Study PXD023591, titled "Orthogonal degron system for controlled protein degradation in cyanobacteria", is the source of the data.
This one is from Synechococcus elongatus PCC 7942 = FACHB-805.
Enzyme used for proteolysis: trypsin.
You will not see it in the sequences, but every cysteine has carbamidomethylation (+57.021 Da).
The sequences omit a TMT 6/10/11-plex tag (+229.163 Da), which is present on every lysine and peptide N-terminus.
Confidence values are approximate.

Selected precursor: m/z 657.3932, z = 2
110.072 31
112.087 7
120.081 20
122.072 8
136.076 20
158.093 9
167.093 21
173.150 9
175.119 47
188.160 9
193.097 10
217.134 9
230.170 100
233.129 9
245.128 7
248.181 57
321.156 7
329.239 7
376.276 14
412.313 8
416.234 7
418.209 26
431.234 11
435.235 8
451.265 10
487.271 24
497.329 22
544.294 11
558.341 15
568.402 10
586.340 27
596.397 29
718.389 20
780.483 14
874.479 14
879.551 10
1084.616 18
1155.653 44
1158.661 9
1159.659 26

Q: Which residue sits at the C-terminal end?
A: That is arginine (R).

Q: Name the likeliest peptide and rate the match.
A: PIGVPSVPYR (0.99)

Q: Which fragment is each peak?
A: immonium R-NH3 = 112.087 | immonium Y = 136.076 | y1-NH3+ = 158.093 | y1+ = 175.119 | cleaved tag = 230.170 | y2-NH3+ = 321.156 | a2+ = 412.313 | y3-NH3+ = 418.209 | y3+ = 435.235 | b3+ = 497.329 | a4+ = 568.402 | b4+ = 596.397 | y6+ = 718.389 | b6+ = 780.483 | y8+ = 874.479 | b7+ = 879.551